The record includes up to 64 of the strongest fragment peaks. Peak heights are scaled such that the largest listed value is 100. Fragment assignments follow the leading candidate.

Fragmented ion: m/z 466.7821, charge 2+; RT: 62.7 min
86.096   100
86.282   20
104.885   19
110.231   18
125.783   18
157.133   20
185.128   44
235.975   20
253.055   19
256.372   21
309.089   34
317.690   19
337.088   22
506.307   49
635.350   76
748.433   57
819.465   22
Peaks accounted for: 506.31 [y4] | 635.35 [y5 +E] | 748.43 [y6 +I] | 819.47 [y7 +A] | 185.13 [b2 +LA] | 157.13 [a2] | 86.10 [imm(L/I)]
Peptide matches:
1. LAIEAFLR (confidence 99%)
Molecular formula: C44H73N11O11
Monoisotopic mass: 931.5491 Da
Share of listed intensity explained: 64%
Backbone bonds with an ion: 4 of 7
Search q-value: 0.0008
Stretches of unproven order: A5-R8

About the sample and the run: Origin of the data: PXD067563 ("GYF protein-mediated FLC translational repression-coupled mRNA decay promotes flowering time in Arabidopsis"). Species of origin: Arabidopsis thaliana. Sample details: material: seedlings; time: 1 week old; genotype: gyf-1 complemented with pGYF1-GYF1-GFP; treatment: GFP-Trap pull-down; extract: GFP-Trap immunoprecipitate, on-bead digest. The protease used was trypsin. Spectra were recorded on Orbitrap Eclipse using HCD fragmentation.